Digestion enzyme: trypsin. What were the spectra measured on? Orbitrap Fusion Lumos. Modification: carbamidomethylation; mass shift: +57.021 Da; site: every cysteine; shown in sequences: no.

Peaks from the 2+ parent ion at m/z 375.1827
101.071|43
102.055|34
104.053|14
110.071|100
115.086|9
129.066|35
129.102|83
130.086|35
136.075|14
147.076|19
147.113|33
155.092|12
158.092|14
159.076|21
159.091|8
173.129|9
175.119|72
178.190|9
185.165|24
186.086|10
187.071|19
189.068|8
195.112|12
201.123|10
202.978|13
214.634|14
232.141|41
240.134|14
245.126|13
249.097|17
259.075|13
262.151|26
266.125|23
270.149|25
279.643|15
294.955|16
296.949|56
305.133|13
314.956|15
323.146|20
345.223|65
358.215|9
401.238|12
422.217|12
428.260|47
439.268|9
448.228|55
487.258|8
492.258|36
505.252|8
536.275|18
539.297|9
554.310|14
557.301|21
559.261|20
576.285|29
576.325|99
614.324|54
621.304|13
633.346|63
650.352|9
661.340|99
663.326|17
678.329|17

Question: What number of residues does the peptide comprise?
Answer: 7 amino acid residues.

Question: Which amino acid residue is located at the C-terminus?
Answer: Arginine, written R.

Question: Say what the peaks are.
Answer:
m/z 175.119: y1
m/z 232.141: y2
m/z 345.223: y3
m/z 492.258: y4
m/z 621.304: y5
m/z 678.329: y6
m/z 129.066: b2
m/z 158.092: y1-NH3
m/z 428.260: y4-CH4SO
m/z 557.301: y5-CH4SO
m/z 614.324: y6-CH4SO
m/z 101.071: a2
m/z 102.055: immonium E
m/z 104.053: immonium M

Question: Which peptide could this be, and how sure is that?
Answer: AGEM[Oxidation]LGR (0.99)

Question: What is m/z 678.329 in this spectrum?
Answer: mz=678.329; ion=y6; description=the last 6 residues (GEMLGR), charge 1+

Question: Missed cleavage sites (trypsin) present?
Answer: No.

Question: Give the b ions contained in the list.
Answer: b2.